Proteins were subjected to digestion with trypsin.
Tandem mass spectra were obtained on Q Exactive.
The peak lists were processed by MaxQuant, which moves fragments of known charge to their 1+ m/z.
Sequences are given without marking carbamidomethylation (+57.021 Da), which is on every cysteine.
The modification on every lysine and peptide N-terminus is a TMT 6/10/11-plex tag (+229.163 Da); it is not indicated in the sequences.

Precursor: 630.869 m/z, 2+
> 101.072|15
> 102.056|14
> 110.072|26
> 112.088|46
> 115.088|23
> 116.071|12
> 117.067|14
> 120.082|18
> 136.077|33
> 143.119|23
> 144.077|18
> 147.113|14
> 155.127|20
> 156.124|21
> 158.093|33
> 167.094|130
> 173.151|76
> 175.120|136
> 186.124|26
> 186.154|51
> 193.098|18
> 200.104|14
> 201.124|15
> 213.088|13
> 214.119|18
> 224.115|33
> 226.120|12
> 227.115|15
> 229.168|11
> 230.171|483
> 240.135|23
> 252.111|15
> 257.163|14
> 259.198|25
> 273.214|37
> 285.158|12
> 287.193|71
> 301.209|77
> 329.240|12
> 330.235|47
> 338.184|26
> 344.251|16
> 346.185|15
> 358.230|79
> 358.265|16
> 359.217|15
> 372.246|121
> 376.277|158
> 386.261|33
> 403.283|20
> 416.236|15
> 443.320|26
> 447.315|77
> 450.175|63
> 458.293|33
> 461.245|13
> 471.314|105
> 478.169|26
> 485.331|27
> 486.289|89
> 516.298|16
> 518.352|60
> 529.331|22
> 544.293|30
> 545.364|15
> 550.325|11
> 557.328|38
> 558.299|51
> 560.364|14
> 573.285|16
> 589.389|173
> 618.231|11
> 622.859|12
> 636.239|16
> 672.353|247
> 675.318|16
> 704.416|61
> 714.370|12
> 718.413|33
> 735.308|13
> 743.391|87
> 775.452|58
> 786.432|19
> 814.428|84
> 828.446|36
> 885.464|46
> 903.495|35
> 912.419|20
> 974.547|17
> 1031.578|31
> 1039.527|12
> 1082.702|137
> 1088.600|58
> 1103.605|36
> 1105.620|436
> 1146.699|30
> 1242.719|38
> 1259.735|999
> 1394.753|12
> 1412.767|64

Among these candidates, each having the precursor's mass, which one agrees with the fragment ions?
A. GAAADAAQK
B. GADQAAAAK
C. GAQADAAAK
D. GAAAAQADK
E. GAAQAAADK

C

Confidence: near certain
Explained peaks: y1+ +K at 376.277, y2+ +A at 447.315, y3+ +A at 518.352, y4+ +A at 589.389, y5+ +D at 704.416, y6+ +A at 775.452, y8+ +AQ at 974.547, b1+ +G at 287.193, b2+ +A at 358.230, b3+ +Q at 486.289, b4+ +A at 557.328, b5+ +D at 672.353, b6+ +A at 743.391, b7+ +A at 814.428, b8+ +A at 885.464, y1-H2O+ at 358.265, a1+ at 259.198, a2+ at 330.235, a3+ at 458.293, a4+ at 529.331, a7+ at 786.432, int AAA at 214.119, imm. Q at 101.072, tag ion at 230.171